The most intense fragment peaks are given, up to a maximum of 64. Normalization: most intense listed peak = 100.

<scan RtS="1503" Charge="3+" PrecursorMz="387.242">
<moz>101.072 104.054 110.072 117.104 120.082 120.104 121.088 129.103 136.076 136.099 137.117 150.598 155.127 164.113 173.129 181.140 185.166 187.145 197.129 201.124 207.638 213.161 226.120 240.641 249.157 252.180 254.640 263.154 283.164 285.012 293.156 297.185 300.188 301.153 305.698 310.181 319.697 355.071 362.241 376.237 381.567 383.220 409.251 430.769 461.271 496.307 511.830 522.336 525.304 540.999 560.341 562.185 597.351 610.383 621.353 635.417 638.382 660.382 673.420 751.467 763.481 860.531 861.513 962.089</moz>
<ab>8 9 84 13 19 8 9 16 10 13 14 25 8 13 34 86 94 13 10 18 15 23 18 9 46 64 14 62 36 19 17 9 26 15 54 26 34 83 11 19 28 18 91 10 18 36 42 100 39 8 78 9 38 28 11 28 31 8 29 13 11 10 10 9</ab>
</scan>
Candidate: HR[Label:13C(6)]PQLLVER[Label:13C(6)] (near certain, 99%)
Modified residues: a heavy SILAC label on R2 and a heavy SILAC label on R9 | Cleavages seen: 8 of 8 | Protein's organism: Homo sapiens | Precursor neutral mass: 1158.704 Da | Residues whose order the peaks leave open: none
Fragment assignments: 101.072 (immonium Q) | 110.072 (immonium H) | 150.598 (b2(2+)) | 164.113 (y1-17) | 181.140 (y1) | 185.166 (internal-LV-28) | 213.161 (internal-LV) | 226.120 (internal-PQ) | 254.640 (b4-17(2+)) | 263.154 (b4(2+)) | 283.164 (b2-17) | 293.156 (y2-17) | 300.188 (b2) | 310.181 (y2) | 319.697 (b5(2+)) | 376.237 (b6(2+)) | 381.567 (p-17(3+)) | 409.251 (y3) | 430.769 (y7(2+)) | 511.830 (y8(2+)) | 522.336 (y4) | 525.304 (b4) | 621.353 (b5-17) | 635.417 (y5) | 638.382 (b5) | 751.467 (b6) | 763.481 (y6) | 860.531 (y7)

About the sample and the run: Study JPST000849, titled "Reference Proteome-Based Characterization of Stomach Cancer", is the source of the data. Source species: Homo sapiens. Gastric cancer cell lysates mixed with a heavy SILAC-labelled reference proteome, digested, peptides fractionated, and fractions analysed by LC-MS/MS on a Q Exactive. Sample conditions: strain: SNU-16; material: cells; health: stomach cancer; fraction: fraction 6. Protein digestion was performed with trypsin. Run on Q Exactive, fragmented with HCD.